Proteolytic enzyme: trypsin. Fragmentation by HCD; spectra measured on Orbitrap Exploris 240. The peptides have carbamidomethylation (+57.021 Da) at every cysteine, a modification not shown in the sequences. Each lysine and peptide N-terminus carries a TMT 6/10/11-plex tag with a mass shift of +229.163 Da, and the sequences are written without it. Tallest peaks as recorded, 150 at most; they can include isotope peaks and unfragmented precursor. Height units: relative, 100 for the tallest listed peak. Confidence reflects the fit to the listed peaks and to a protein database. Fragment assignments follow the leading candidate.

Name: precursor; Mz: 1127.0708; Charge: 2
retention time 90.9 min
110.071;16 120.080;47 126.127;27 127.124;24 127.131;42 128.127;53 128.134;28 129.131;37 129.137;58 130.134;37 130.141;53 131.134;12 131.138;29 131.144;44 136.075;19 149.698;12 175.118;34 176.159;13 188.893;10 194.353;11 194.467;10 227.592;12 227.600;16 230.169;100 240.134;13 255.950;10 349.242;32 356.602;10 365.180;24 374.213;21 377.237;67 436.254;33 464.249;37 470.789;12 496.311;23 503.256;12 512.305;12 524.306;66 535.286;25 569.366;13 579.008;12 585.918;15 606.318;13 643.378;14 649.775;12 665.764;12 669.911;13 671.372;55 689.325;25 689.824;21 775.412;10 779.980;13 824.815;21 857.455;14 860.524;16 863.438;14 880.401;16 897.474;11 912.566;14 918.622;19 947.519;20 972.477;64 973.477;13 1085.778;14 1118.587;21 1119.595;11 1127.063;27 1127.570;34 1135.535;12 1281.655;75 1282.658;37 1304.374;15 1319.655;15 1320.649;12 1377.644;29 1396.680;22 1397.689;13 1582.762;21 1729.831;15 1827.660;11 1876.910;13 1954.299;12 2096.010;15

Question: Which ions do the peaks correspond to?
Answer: y1 (175.118) | y3 (374.213) | y4 (503.256) | y8 (947.519) | y10 (1118.587) | y11 (1281.655) | y12 (1396.680) | y13 (1582.762) | y14 (1729.831) | y15 (1876.910) | b1 (377.237) | b2 (524.306) | b3 (671.372) | b4 (857.455) | b5 (972.477) | b6 (1135.535) | b9 (1377.644) | a1 (349.242) | a2 (496.311) | a3 (643.378) | precursor(2+) (1127.063) | Imm-F (120.080) | Imm-Y (136.075) | intact tag (230.169) | reporter ion (126.127) | reporter ion (127.124) | reporter ion (127.131) | reporter ion (128.127) | reporter ion (128.134) | reporter ion (129.131) | reporter ion (129.137) | reporter ion (130.134) | reporter ion (130.141) | reporter ion (131.134) | reporter ion (131.138) | reporter ion (131.144) | b5 isotope (973.477) | y10 isotope (1119.595) | precursor(2+) isotope (1127.570) | y11 isotope (1282.658) | y12 isotope (1397.689)

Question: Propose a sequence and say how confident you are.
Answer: FFFWDYGNAFLLEAQR
P(correct): 0.99
Alternatives: -

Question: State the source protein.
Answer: Urocanate hydratase (Uroc1, Q8VC12), residues 398 to 413.

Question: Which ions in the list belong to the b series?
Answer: b1, b2, b3, b4, b5, b6 and b9.